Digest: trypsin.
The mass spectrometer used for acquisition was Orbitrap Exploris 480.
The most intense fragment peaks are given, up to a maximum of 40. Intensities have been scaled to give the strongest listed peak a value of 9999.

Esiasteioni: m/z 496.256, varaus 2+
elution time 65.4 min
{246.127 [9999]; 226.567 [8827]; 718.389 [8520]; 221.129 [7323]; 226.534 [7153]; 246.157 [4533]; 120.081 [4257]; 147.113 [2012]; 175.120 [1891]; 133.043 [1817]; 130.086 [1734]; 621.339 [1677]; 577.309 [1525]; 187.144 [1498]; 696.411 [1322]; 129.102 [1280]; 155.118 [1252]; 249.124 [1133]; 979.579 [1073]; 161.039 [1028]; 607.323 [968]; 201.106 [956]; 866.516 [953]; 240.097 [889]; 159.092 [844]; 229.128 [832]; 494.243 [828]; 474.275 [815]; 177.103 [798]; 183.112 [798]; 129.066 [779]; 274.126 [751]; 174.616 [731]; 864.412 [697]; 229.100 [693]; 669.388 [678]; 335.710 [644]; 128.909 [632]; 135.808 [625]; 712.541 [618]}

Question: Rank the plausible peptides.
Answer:
1) C(+57.02)LPFLDAR, probability 99%

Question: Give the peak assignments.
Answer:
246.127	a2
718.389	y6
246.157	y2
120.081	immonium F
175.120	y1
133.043	a1
621.339	y5
229.128	y2-NH3
474.275	y4
274.126	b2

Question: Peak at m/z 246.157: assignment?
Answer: mz=246.157; ion=y2; description=the last 2 residues (AR), charge 1+